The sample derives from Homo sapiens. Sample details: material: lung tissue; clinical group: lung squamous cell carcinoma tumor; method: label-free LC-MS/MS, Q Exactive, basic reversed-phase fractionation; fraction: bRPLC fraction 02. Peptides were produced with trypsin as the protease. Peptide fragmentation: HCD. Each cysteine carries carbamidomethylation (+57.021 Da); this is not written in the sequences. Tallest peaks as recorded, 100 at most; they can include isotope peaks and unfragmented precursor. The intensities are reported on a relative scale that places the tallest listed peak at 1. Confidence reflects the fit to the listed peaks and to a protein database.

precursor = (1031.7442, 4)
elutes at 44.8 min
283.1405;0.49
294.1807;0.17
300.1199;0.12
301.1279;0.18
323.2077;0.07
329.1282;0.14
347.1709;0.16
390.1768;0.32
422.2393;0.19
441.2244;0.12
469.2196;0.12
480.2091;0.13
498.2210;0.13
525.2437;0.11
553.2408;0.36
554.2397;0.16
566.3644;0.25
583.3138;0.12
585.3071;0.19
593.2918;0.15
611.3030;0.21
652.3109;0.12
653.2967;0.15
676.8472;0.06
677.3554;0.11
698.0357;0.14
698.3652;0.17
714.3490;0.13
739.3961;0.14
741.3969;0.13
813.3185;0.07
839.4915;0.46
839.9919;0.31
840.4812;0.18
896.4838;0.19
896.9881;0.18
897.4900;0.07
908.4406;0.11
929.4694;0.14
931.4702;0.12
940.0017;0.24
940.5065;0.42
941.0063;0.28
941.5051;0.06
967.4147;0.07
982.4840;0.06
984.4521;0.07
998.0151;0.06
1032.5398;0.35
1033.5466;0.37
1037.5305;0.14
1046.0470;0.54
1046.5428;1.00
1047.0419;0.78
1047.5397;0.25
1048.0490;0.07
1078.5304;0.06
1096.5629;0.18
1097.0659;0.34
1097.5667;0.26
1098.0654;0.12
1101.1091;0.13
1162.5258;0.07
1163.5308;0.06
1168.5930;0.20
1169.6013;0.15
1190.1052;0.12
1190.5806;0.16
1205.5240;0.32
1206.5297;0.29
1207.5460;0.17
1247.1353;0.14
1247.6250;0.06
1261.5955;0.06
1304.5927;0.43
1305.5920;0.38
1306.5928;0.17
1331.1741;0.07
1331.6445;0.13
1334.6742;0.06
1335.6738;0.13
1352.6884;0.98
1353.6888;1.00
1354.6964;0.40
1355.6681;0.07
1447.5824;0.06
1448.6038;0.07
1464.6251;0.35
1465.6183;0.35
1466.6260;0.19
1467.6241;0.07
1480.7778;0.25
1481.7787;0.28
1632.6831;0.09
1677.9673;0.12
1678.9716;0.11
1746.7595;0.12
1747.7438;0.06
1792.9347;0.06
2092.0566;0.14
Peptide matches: {"(carb)-AFQYVETHGEVCPANWTPDSPTIKPSPAASKEYFQK": 0.99}
Calculated monoisotopic mass: 4122.9422 Da
Error: +1.3 ppm
Intensity explained: 69%
From protein: Thioredoxin-dependent peroxide reductase, mitochondrial (PRDX3, P30048)
Precursor neutral mass: 4122.948 Da
Assignments: internal PAN 283.1405; internal PDS 300.1199; internal CPA 329.1282; b_3 390.1768; y_3 422.2393; internal PANW 469.2196; internal PDSPT 498.2210; a_4 525.2437; b_4 553.2408; b_4 13C 554.2397; y_4 585.3071; internal PDSPTI 611.3030; b_5 652.3109; y_12 2+ 676.8472; y_5 714.3490; y_16 2+ 896.4838; y_16 2+ 13C 896.9881; y_16 2+ 13C2 897.4900; y_7 929.4694; y_17 2+ 940.0017; y_17 2+ 13C 940.5065; y_17 2+ 13C2 941.0063; y_17 2+ 13C3 941.5051; y_19-NH3 2+ 1037.5305; y_19 2+ 1046.0470; y_19 2+ 13C 1046.5428; y_19 2+ 13C2 1047.0419; y_19 2+ 13C3 1047.5397; y_20 2+ 1096.5629; y_20 2+ 13C 1097.0659; y_20 2+ 13C2 1097.5667; y_20 2+ 13C3 1098.0654; y_10 1168.5930; y_10 13C 1169.6013; b_10 1205.5240; b_10 13C 1206.5297; b_11 1304.5927; b_11 13C 1305.5920; b_11 13C2 1306.5928; y_12-H2O 1334.6742; y_12-NH3 1335.6738; y_12 1352.6884; y_12 13C 1353.6888; y_12 13C2 1354.6964; b_12-NH3 1447.5824; b_12 1464.6251; b_12 13C 1465.6183; b_12 13C2 1466.6260; b_12 13C3 1467.6241; y_13 1480.7778; y_13 13C 1481.7787; b_15 1746.7595